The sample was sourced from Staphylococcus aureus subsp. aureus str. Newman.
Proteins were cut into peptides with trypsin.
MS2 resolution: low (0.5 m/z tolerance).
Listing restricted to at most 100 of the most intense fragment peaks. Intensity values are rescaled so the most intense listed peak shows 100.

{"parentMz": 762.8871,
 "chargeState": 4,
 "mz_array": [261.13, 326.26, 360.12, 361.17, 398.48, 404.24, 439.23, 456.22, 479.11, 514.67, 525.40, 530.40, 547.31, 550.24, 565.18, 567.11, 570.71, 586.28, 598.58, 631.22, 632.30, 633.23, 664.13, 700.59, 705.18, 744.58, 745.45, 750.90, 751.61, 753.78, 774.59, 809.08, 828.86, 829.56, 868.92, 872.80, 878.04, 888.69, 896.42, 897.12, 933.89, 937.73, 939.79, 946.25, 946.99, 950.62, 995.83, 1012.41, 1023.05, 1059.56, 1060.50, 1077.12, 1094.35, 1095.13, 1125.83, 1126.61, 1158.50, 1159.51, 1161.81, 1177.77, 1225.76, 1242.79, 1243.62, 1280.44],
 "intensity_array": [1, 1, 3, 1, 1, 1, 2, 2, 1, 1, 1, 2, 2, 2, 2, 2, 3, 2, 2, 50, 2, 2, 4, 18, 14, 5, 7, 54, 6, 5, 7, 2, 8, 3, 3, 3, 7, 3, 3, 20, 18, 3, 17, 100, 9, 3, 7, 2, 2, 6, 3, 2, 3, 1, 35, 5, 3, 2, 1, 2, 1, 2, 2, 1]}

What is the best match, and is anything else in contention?
* TMQGFYAPYVPGWDTHGLPIEQALTKK | 0.99

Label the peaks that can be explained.
b5 = 565.18 | y17^3 = 631.22 | y20^3 = 750.90 | y21^3 = 774.59 | y22^3 = 828.86 | y15^2 = 868.92 | b8 = 896.42 | y24^3 = 897.12 | y25-H2O^3 or y25-NH3^3 = 933.89 | y25^3 = 939.79 | y17^2 = 946.25 | y18^2 = 995.83 | b9 = 1059.56 | b9 iso1 = 1060.50 | y19^2 = 1077.12 | y20^2 = 1125.83 | b10 = 1158.50 | b10 iso1 = 1159.51

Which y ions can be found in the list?
y15, y17, y18, y19, y20, y21, y22, y24 and y25.

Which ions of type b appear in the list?
b5, b8, b9 and b10.

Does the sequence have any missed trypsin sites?
Yes: after K26 (1 in all).